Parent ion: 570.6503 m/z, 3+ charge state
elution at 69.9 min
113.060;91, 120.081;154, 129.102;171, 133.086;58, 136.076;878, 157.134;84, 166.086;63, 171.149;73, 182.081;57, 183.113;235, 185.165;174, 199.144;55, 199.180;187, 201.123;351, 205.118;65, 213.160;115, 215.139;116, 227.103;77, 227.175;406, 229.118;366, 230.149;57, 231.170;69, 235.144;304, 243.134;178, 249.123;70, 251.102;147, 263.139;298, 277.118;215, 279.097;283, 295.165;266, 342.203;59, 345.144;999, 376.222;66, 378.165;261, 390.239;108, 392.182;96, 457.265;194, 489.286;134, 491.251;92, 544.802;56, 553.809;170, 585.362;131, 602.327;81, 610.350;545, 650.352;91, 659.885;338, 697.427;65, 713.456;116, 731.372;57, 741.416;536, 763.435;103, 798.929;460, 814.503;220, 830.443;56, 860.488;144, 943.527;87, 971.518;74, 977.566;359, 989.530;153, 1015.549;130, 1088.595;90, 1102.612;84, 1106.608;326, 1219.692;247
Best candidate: LDYVIEYTKKPELV
Confidence: high, 99%
Other contenders: n/a
Intensity explained: 62%; Backbone bonds with an ion: 11 of 13; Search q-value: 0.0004; Species: Homo sapiens; Measured neutral mass: 1708.929 Da
What each peak is: imm Y at 136.076 | a2 at 201.123 | y2-H2O at 213.160 | internal-IE-CO at 215.139 | internal-PE at 227.103 | b2 at 229.118 | internal-TK at 230.149 | y2 at 231.170 | internal-YV-CO at 235.144 | internal-IE at 243.134 | internal-DY-CO at 251.102 | internal-YV at 263.139 | internal-DY at 279.097 | y3-H2O at 342.203 | internal-YVI at 376.222 | internal-DYV at 378.165 | b3 at 392.182 | y4 at 457.265 | y8^2 at 489.286 | b4 at 491.251 | y9-H2O^2 at 544.802 | y9^2 at 553.809 | y5 at 585.362 | y10^2 at 610.350 | y11^2 at 659.885 | y6 at 713.456 | y12^2 at 741.416 | y13^2 at 798.929 | y7 at 814.503 | y8 at 977.566 | y9-H2O at 1088.595 | y9 at 1106.608 | y10 at 1219.692

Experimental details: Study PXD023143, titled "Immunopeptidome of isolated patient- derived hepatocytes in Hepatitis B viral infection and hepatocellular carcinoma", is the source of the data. Source species: Homo sapiens. The sample: extract: HLA-I bound peptides (immunoprecipitation). The peptides were measured without protease digestion. The spectra come from Orbitrap Fusion Lumos, and fragmentation was by HCD.